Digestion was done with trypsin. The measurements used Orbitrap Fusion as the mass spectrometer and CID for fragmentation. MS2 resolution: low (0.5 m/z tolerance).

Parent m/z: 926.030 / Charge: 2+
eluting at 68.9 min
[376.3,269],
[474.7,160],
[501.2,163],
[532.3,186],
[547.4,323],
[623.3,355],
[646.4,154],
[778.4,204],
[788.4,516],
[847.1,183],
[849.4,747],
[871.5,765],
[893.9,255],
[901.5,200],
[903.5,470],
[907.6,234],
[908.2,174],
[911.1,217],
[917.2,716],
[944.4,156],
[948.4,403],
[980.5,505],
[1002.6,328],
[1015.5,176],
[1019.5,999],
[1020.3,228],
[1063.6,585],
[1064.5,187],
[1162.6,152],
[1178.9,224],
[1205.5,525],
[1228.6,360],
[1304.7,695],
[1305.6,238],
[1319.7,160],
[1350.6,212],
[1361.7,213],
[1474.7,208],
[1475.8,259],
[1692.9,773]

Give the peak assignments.
376.3 [y1] | 501.2 [b3] | 532.3 [y3] | 646.4 [b4-H2O] | 778.4 [b5] | 849.4 [b6] | 871.5 [y6] | 917.2 [precursor-H2O²⁺] | 980.5 [b7] | 1002.6 [y7] | 1162.6 [a9] | 1319.7 [b10] | 1350.6 [y10] | 1475.8 [b12]

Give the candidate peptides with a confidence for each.
1) [TMT6plex]-ASIYNAMPLEGVK[TMT6plex] | 0.99

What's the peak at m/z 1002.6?
m/z 1002.6, ion y7, the last 7 residues (MPLEGVK), charge 1+.

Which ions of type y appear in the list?
y1, y3, y6, y7 and y10.